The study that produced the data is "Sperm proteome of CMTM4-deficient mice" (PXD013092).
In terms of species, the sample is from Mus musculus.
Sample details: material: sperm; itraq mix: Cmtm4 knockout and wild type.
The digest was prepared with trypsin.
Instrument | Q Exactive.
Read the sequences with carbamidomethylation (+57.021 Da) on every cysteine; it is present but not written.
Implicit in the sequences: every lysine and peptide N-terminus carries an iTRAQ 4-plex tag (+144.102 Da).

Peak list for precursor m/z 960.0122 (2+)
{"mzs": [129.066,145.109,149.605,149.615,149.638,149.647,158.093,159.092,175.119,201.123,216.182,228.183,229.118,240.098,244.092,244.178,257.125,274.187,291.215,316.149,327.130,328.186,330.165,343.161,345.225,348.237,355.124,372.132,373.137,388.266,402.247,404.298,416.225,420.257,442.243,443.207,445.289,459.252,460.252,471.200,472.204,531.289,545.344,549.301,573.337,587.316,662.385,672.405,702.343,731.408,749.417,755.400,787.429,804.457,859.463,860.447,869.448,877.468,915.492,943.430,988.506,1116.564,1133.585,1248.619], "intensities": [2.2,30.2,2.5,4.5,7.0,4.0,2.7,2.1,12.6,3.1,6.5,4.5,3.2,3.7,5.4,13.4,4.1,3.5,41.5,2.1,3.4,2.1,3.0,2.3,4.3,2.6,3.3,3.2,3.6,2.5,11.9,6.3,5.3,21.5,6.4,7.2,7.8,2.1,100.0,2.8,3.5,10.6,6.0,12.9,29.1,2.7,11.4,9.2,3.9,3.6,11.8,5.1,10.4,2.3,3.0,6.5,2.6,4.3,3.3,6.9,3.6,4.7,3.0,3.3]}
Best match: VTDLVNQQQSLEEK
Chance of being right: 0.90
Modified residues: only the fixed ones
Molecular formula: C76[13C]6H139N21[15N]2O29
Matched intensity: 71%
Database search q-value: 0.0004
Source protein: Outer dense fiber protein 2 (Odf2, A3KGV1)
Precursor neutral mass: 1918.010 Da
Stretches of unproven order: none
Labelled peaks: [(145.11, "cleaved tag"), (201.12, "internal SL"), (216.18, "a1+"), (229.12, "internal DL"), (244.18, "b1+"), (257.13, "internal QQ"), (274.19, "y1-NH3+"), (291.22, "y1+"), (328.19, "internal DLV"), (330.17, "internal TDL"), (345.23, "b2+"), (402.25, "y2-H2O+"), (420.26, "y2+"), (442.24, "b3-H2O+"), (460.25, "b3+"), (531.29, "y3-H2O+"), (545.34, "a4+"), (549.30, "y3+"), (573.34, "b4+"), (662.39, "y4+"), (672.41, "b5+"), (731.41, "y5-H2O+"), (749.42, "y5+"), (859.46, "y6-H2O+"), (860.45, "y6-NH3+"), (877.47, "y6+"), (988.51, "y7-NH3+"), (1116.56, "y8-NH3+"), (1133.59, "y8+")]